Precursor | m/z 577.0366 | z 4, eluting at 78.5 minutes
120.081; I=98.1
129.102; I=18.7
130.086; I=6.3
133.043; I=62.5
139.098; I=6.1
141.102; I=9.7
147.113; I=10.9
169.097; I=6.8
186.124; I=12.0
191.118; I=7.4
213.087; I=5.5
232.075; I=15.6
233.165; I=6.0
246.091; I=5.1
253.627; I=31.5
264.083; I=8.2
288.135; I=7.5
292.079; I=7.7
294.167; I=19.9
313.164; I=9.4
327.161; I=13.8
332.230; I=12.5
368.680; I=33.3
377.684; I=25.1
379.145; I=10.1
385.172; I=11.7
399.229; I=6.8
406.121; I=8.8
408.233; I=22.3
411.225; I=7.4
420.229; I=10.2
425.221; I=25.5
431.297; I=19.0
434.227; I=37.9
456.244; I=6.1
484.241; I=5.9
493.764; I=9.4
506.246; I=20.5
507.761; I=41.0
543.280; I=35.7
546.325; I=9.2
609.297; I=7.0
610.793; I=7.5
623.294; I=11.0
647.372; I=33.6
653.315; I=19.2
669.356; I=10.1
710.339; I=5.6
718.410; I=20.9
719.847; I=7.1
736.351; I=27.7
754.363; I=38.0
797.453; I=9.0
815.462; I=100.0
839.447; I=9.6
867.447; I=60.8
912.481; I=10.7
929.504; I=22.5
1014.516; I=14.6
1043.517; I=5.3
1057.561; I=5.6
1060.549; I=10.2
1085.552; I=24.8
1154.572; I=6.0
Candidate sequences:
- RHPDFTLFAC(cam)MNPATDVGKK, confident, 99%
PTMs: carbamidomethylation on C10; Chemical formula: C101H157N29O29S2; Error: +1.3 ppm; Explained intensity: 92%; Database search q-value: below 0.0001; From protein: Midasin (LOC113494871, A0A7E5VLK3); Precursor neutral mass: 2304.117 Da
Fragment matches: 120.081: Imm-F, 129.102: y1-H2O, 130.086: y1-NH3, 133.043: Imm-C(cam), 141.102: int(PA-CO), 147.113: y1, 169.097: int(PA), 186.124: int(GK), 213.087: int(PD), 232.075: int(AC(cam)), 246.091: int(MN), 253.627: b4 2+, 264.083: int(C(cam)M-CO), 292.079: int(C(cam)M), 294.167: b2, 327.161: b5 2+, 332.230: y3, 368.680: b6-H2O 2+, 377.684: b6 2+, 379.145: int(FAC(cam)), 385.172: int(PATD), 399.229: y8-H2O 2+, 406.121: int(C(cam)MN), 408.233: y8 2+, 425.221: b7-H2O 2+, 431.297: y4, 434.227: b7 2+, 484.241: int(PATDV), 506.246: b4, 507.761: b8 2+, 543.280: b9 2+, 546.325: y5, 610.793: y11 2+, 623.294: b10 2+, 647.372: y6, 653.315: b5, 718.410: y7, 719.847: y13 2+, 736.351: b6-H2O, 754.363: b6, 797.453: y8-H2O, 815.462: y8, 839.447: a7, 867.447: b7, 912.481: y9-NH3, 929.504: y9, 1014.516: b8, 1043.517: y10-NH3, 1057.561: a9, 1060.549: y10, 1085.552: b9

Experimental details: The sample is from Trichoplusia ni. The sample: strain: High Five cells; material: purified recombinant human UBR4/KCMF1/CALM1 complex with copurified insect proteins; extract: HisTrap affinity and size-exclusion purification. Peptides were produced with trypsin as the protease. Which instrument and fragmentation? Orbitrap Exploris 480 and HCD.